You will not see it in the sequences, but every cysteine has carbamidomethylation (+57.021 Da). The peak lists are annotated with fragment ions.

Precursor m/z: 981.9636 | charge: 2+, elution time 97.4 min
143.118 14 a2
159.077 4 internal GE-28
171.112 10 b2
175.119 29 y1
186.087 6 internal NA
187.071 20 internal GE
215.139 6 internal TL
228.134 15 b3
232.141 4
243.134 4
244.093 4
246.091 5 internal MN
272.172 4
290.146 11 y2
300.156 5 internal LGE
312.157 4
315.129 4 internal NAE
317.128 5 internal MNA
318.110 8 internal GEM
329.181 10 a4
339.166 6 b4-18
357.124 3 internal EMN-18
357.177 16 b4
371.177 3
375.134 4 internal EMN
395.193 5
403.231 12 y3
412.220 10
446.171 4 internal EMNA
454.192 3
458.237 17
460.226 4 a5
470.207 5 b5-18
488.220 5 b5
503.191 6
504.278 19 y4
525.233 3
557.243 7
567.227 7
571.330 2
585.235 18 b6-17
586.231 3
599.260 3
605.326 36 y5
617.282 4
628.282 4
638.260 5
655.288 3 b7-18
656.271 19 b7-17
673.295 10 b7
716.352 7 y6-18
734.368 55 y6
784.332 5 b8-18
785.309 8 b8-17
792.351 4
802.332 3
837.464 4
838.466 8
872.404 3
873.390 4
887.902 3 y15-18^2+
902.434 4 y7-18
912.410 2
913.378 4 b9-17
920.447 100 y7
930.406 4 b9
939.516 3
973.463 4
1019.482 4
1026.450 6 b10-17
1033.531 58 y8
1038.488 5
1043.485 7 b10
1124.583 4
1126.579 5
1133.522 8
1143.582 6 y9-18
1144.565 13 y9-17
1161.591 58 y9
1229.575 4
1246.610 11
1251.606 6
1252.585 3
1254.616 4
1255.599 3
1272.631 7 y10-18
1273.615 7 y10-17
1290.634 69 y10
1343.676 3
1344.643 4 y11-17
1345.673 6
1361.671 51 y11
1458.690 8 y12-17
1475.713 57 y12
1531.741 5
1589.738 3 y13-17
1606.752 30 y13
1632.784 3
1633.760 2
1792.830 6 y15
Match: GLGEMNAEQLWETTLDR
Probability: 0.99
Modifications: none | Monoisotopic mass: 1961.9153 Da

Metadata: Species sampled: Methylocystis hydrogenophila. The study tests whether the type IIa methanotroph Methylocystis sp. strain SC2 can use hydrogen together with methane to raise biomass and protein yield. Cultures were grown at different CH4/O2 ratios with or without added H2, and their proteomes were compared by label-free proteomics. Sample details: strain: SC2; material: cells. Protein digestion was performed with trypsin. Acquisition instrument: Q Exactive.